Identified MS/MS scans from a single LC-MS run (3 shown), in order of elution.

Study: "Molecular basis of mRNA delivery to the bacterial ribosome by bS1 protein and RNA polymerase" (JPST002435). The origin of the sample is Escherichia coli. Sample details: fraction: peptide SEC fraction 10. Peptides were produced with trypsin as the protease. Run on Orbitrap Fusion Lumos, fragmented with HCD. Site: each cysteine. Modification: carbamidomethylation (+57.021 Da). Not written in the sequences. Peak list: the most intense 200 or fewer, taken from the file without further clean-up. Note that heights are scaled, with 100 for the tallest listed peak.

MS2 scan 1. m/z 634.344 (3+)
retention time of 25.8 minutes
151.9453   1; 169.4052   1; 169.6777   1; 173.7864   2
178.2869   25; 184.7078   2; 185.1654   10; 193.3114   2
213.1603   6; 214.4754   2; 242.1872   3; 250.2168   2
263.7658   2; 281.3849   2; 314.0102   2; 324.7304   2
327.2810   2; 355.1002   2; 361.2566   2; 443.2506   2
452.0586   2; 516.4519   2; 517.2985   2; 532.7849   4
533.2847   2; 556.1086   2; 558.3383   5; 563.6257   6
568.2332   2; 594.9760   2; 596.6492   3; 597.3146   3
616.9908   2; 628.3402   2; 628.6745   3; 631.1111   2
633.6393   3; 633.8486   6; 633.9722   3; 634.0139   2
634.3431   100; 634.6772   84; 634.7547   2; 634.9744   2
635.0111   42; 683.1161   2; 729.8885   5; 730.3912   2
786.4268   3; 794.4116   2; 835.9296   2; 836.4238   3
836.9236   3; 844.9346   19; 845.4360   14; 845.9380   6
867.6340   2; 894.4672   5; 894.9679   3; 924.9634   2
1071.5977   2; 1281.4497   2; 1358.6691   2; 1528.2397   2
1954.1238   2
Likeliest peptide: IVTEGDKSSVVNNPTGRK (confidence 90%)
Monoisotopic mass: 1900.0014 Da
Share of listed intensity explained: 75%
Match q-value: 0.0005
Taxon: Escherichia coli
Matched peaks: precursor+++ = 634.3431, precursor+++ M+1 = 634.6772, precursor+++ M+2 = 635.0111, y16++ = 844.9346, y16++ M+1 = 845.4360, a2+ = 185.1654, y16++ M+2 = 845.9380, y16+++ = 563.6257, b2+ = 213.1603, y14++ = 729.8885, y17++ = 894.4672, y5+ = 558.3383, y16-NH3++ M+1 = 836.9236, y17++ M+1 = 894.9679, y17+++ = 596.6492, y7+ = 786.4268, y16-NH3++ = 836.4238, precursor-H2O+++ M+1 = 628.6745, y15++ = 794.4116, precursor-H2O+++ = 628.3402, y14++ M+1 = 730.3912, y10+ = 1071.5977, y16-H2O++ = 835.9296, b4+ = 443.2506

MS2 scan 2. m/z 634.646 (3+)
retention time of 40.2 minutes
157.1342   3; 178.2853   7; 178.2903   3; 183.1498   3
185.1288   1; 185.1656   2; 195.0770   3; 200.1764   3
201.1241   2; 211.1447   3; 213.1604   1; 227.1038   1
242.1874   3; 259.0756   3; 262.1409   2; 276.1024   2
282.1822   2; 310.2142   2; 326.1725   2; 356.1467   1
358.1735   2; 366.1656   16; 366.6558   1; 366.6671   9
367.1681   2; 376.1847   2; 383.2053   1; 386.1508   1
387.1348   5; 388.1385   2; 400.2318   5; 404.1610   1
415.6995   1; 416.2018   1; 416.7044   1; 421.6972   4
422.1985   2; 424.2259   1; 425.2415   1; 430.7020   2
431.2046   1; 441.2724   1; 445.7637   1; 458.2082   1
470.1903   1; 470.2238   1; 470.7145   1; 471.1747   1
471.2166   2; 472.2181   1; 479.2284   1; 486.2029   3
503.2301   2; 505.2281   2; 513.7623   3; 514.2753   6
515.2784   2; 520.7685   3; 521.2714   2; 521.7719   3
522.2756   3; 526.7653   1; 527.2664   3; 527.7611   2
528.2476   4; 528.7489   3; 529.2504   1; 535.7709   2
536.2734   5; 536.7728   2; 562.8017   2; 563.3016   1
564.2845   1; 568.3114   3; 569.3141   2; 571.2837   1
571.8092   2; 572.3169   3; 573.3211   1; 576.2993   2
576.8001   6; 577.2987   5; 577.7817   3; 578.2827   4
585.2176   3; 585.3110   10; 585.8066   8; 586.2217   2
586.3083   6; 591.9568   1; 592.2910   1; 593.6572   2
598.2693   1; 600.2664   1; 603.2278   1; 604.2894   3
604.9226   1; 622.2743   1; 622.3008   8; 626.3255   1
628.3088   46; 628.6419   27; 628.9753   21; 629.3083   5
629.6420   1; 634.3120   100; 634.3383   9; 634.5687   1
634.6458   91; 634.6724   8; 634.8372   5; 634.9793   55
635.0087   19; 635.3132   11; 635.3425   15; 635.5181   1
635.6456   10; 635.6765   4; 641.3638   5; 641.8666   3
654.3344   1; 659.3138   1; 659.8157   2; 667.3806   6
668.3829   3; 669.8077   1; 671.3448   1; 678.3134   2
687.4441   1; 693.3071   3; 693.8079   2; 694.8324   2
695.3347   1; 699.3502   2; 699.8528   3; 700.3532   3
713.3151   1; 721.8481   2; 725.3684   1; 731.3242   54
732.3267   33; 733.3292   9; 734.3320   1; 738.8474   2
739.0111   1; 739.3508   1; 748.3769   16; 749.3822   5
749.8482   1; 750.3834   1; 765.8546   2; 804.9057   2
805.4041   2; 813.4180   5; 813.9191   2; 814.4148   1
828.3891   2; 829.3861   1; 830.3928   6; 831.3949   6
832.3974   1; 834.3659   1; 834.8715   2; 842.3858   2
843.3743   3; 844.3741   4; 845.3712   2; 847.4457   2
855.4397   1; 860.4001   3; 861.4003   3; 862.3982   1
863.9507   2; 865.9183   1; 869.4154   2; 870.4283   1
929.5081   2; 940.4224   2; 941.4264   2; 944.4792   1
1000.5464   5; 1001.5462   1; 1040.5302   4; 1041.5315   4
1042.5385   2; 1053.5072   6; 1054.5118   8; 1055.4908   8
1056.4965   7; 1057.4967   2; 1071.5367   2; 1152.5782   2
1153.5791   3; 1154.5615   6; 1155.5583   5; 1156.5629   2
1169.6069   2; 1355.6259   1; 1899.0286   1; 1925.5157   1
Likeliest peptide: ALLM(ox)HGTEGEVYANPQR (confidence 90%)
Monoisotopic mass: 1900.9101 Da
Share of listed intensity explained: 27%
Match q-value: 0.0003
Taxon: Escherichia coli
Matched peaks: precursor+++ = 634.6458, precursor+++ M+1 = 634.9793, y6+ = 748.3769, precursor+++ M+2 = 635.3132, precursor+++ M+3 = 635.6456, y5+ = 585.3110, b10+ = 1055.4908, b10+ M+1 = 1056.4965, y4+ = 514.2753, b11+ = 1154.5615, y6+ M+1 = 749.3822, y3+ = 400.2318, b11++ M+1 = 578.2827, b10++ = 528.2476, b11++ = 577.7817, a2+ = 157.1342, b10++ M+1 = 528.7489, y4+ M+1 = 515.2784, y7+ = 847.4457, b10+ M+2 = 1057.4967, b12++ M+1 = 659.8157, b8+ = 869.4154, b13++ = 694.8324, b10++ M+2 = 529.2504, y6+ M+2 = 750.3834, b2+ = 185.1288, b13++ M+1 = 695.3347, b12++ = 659.3138, y3-NH3+ = 383.2053, y7++ = 424.2259
Another precursor seems to contribute: QM(ox)QVGGKDPLVPEENDK/3 at m/z 633.98, with y2+ = 262.1409, b2+ = 276.1024, y3+ = 376.1847, b3+ = 404.1610, b4+ = 503.2301, y4+ = 505.2281, y6+ = 731.3242, y7+ = 830.3928, b8+ = 860.4001, y9+ = 1040.5302, y10+ = 1155.5583, b11+ = 1169.6069

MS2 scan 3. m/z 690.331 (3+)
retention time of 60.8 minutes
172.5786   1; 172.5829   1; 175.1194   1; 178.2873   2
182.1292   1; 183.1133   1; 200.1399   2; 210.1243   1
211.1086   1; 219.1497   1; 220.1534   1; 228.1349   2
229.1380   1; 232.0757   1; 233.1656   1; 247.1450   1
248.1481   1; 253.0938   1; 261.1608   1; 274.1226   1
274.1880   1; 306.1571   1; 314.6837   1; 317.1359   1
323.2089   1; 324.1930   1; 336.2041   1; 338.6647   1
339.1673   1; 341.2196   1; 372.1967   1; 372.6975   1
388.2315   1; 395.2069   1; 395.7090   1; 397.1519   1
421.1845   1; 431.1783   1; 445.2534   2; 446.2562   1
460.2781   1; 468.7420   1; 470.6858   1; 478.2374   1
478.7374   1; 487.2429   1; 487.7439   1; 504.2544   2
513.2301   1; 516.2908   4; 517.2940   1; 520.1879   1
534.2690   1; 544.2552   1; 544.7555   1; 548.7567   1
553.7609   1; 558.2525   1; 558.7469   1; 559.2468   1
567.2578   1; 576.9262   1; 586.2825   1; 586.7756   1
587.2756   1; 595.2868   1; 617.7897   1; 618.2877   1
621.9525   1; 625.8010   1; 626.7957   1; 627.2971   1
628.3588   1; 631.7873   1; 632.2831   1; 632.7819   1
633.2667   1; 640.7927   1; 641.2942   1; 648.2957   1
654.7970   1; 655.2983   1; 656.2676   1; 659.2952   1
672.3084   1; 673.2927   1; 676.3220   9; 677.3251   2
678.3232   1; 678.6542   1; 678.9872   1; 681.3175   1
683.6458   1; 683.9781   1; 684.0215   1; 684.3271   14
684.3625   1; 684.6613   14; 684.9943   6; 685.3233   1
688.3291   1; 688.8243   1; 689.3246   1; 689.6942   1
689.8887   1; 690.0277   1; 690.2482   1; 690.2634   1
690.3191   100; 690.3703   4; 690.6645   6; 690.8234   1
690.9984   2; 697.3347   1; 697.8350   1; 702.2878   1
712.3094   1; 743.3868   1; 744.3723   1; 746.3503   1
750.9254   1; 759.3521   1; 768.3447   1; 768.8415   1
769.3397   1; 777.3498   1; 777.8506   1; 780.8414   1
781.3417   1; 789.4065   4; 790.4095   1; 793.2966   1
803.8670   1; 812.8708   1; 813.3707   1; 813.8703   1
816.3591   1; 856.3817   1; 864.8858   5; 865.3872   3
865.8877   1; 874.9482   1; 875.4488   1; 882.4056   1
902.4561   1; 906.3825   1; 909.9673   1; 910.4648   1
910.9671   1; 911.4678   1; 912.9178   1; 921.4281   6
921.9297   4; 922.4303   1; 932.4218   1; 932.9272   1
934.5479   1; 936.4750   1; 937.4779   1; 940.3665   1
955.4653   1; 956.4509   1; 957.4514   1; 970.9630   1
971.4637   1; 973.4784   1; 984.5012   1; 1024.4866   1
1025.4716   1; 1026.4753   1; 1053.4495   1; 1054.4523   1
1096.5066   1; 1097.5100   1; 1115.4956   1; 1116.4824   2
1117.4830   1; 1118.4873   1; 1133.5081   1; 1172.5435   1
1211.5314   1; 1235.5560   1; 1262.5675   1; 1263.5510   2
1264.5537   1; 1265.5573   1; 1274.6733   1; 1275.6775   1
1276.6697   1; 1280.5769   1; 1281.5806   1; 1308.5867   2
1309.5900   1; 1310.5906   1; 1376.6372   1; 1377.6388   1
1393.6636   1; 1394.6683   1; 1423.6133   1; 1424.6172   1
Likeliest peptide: QVLPAHDPDCFLCAGNVR (confidence 99%)
Monoisotopic mass: 2067.9619 Da
Share of listed intensity explained: 47%
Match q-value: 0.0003
Taxon: Escherichia coli
Matched peaks: precursor-H2O+++ = 684.3271, precursor-H2O+++ M+1 = 684.6613, y6+ = 676.3220, precursor-H2O+++ M+2 = 684.9943, y16++ = 921.4281, y15++ = 864.8858, y16++ M+1 = 921.9297, y7+ = 789.4065, y5+ = 516.2908, y15++ M+1 = 865.3872, y4+ = 445.2534, b11-NH3+ = 1263.5510, y11+ = 1308.5867, a2+ = 200.1399, y6+ M+1 = 677.3251, b10-NH3+ = 1116.4824, b2+ = 228.1349, y8+ = 936.4750, y6++ = 338.6647, y16++ M+2 = 922.4303, b11-NH3+ M+1 = 1264.5537, b10-H2O++ = 558.2525, y11+ M+1 = 1309.5900, y7+ M+1 = 790.4095, int PAHD = 421.1845, y15++ M+2 = 865.8877, b9-NH3+ = 956.4509, y11++ = 654.7970, b12-NH3+ = 1376.6372, y9+ = 1096.5066, b3+ = 341.2196, b11-H2O++ = 631.7873, b7-H2O++ = 372.1967, y7++ = 395.2069, b12++ = 697.3347, b11++ = 640.7927, y13++ = 780.8414, b11++ M+1 = 641.2942, b10-NH3+ M+1 = 1117.4830, b2-H2O+ = 210.1243, b10-NH3++ = 558.7469, y12+ = 1423.6133, b3-H2O+ = 323.2089, y11++ M+1 = 655.2983, b11-H2O++ M+1 = 632.2831, b9-H2O++ = 478.2374, y1+ = 175.1194, b7-H2O+ = 743.3868, b3-NH3+ = 324.1930, b10++ = 567.2578, b12-NH3+ M+1 = 1377.6388, b7-NH3+ = 744.3723, y6+ M+2 = 678.3232, b13-NH3++ = 768.8415, b12-H2O++ = 688.3291, y9+ M+1 = 1097.5100, y5+ M+1 = 517.2940, y8+ M+1 = 937.4779, b9++ = 487.2429, b10+ = 1133.5081, y13++ M+1 = 781.3417, y12+ M+1 = 1424.6172, int PAHDPD = 633.2667, b11+ = 1280.5769, int HD = 253.0938, y11+ M+2 = 1310.5906, y3+ = 388.2315, y15+++ = 576.9262, y17++ M+1 = 971.4637, b12+ = 1393.6636, y8++ = 468.7420, y12++ = 712.3094, y10+ = 1211.5314, b12++ M+1 = 697.8350, y14++ = 816.3591, b9-NH3+ M+1 = 957.4514, y7++ M+1 = 395.7090, b7-H2O++ M+1 = 372.6975, y6-NH3+ = 659.2952, y9++ = 548.7567, int PAH = 306.1571, y4+ M+1 = 446.2562, b10-NH3++ M+1 = 559.2468, precursor-H2O+++ M+3 = 685.3233, b9-H2O+ = 955.4653, b9+ = 973.4784, b14++ M+1 = 813.3707, b14++ = 812.8708, y2+ = 274.1880, y16-NH3++ = 912.9178, b2+ M+1 = 229.1380, b11-H2O+ = 1262.5675, y17++ = 970.9630, b10-H2O+ = 1115.4956, b11-H2O++ M+2 = 632.7819, y6++ M+1 = 339.1673, b6-H2O+ = 628.3588, b13++ = 777.3498, int FL-CO = 233.1656, b13-NH3++ M+1 = 769.3397, b2-NH3+ = 211.1086, int FL = 261.1608, b13++ M+1 = 777.8506, b11+ M+1 = 1281.5806, b9-H2O++ M+1 = 478.7374, int CA = 232.0757, b6-H2O++ = 314.6837, b12+ M+1 = 1394.6683, b14++ M+2 = 813.8703, int LC = 274.1226, b14-H2O++ = 803.8670, b9++ M+1 = 487.7439, b11-NH3+ M+2 = 1265.5573, b13-H2O++ = 768.3447, int PDCF = 520.1879, b10-NH3+ M+2 = 1118.4873